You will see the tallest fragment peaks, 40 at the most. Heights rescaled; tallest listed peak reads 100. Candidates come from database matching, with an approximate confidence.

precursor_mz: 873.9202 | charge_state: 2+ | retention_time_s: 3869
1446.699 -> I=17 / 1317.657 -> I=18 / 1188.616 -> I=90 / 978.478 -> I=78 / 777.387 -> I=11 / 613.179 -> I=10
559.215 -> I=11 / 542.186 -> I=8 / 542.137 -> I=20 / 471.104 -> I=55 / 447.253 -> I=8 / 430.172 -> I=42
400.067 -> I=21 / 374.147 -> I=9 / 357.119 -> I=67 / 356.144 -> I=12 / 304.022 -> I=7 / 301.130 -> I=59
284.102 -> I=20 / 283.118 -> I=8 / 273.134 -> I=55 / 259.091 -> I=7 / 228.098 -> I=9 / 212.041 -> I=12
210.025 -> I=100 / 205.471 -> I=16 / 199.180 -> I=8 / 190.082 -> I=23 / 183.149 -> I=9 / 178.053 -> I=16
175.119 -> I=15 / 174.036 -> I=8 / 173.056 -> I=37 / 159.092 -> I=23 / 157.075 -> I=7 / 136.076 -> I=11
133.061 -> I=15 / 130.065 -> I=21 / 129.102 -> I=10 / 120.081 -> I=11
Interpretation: NWEEPIPAFSSWQR
Estimated probability: 0.90
Chemical formula: C81H111N21O23 | Calculated monoisotopic mass: 1745.8162 Da | Mass error: +5.5 ppm | Share of listed intensity explained: 48% | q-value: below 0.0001 | Organism: Homo sapiens
Peaks accounted for: 120.081: imm(F); 159.092: imm(W); 175.119: y1; 259.091: internal EE; 273.134: a2; 283.118: b2-18; 284.102: b2-17; 301.130: b2; 356.144: internal EEP; 430.172: b3; 542.186: b4-17; 559.215: b4; 978.478: y8; 1188.616: y10; 1317.657: y11; 1446.699: y12

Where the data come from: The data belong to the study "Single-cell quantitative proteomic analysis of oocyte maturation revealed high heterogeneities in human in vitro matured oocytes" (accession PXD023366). The material is from Homo sapiens. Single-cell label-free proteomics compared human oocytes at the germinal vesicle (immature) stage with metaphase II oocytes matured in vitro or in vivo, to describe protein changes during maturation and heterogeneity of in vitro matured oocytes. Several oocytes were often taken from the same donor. Recorded for this sample: material: oocyte (single cell); time: metaphase II; treatment: in vitro maturation. The digest was prepared with trypsin. Fragmentation was carried out by HCD, with Q Exactive HF as the instrument.